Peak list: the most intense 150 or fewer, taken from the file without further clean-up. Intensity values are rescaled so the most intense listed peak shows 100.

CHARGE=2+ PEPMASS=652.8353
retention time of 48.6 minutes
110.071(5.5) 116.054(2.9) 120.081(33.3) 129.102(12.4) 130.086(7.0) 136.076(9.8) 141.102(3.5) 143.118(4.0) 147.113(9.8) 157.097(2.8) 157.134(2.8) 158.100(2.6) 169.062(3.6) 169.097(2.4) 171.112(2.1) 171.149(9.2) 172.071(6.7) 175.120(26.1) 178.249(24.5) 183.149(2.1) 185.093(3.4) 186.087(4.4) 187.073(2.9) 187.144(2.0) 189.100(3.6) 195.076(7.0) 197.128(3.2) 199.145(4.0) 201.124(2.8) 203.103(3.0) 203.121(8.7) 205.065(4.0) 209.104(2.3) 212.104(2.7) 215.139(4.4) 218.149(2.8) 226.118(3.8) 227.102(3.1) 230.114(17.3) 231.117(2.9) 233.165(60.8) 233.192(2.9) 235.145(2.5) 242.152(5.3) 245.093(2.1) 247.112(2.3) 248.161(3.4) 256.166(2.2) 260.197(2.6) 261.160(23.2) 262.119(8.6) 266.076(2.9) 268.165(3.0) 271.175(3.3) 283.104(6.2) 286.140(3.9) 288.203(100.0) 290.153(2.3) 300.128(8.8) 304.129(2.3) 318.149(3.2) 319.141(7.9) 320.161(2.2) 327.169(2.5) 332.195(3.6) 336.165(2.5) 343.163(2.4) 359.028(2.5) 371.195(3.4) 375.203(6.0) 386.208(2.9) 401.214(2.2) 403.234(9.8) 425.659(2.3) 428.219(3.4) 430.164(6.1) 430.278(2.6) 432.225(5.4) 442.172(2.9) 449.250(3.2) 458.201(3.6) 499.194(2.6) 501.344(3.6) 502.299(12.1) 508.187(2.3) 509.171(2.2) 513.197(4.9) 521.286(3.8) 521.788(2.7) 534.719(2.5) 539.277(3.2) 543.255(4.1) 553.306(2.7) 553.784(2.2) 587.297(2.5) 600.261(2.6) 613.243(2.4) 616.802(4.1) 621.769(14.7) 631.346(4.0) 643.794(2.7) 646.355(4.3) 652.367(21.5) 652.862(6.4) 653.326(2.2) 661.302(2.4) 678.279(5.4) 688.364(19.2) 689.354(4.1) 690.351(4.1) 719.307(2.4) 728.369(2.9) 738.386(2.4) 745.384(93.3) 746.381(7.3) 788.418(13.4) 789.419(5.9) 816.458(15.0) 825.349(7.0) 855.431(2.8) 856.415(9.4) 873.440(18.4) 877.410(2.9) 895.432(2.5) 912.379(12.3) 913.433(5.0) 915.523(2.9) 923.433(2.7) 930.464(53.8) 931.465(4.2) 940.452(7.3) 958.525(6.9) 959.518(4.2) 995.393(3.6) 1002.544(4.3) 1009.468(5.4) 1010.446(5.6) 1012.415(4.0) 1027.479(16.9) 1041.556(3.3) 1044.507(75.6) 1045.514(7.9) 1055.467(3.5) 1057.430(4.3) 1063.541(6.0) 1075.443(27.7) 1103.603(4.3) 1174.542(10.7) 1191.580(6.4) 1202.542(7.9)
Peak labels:
| m/z | ion |
|---|---|
| 120.081 | immonium F |
| 169.062 | internal GE-H2O |
| 172.071 | internal NG |
| 175.120 | y1 |
| 186.087 | internal GQ |
| 187.073 | internal GE |
| 233.165 | a2 |
| 261.160 | b2 |
| 262.119 | internal FN |
| 271.175 | y2-NH3 |
| 286.140 | internal GEV |
| 288.203 | y2 |
| 300.128 | internal NGQ |
| 319.141 | internal FNG |
| 343.163 | internal GGEV |
| 375.203 | b3 |
| 386.208 | y3-NH3 |
| 403.234 | y3 |
| 428.219 | y8-H2O^2 |
| 432.225 | b4 |
| 502.299 | y4 |
| 543.255 | b5-NH3 |
| 631.346 | y5 |
| 688.364 | y6 |
| 745.384 | y7 |
| 746.381 | y7 isotope |
| 855.431 | y8-H2O |
| 856.415 | y8-NH3 |
| 873.440 | y8 |
| 913.433 | y9-NH3 |
| 930.464 | y9 |
| 931.465 | y9 isotope |
| 1027.479 | y10-NH3 |
| 1044.507 | y10 |
| 1045.514 | y10 isotope |
| 1174.542 | y11-NH3 |
| 1191.580 | y11 |
Ranked matches:
* LFNGQGGEVDIR 0.99
Share of listed intensity explained: 55%
Bond coverage: 11 of 11
Probable co-eluting peptide: TTTSVGLTDALAR [z=2] - b2 203.103, y4 430.278, y6 646.355, y8 816.458, y9 915.523, y11 1103.603

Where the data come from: This sample is of Moorella thermoacetica ATCC 39073 origin. Sample details: strain: ATCC 39073. Proteolysis was carried out with trypsin. Acquisition: HCD on Orbitrap Fusion Lumos.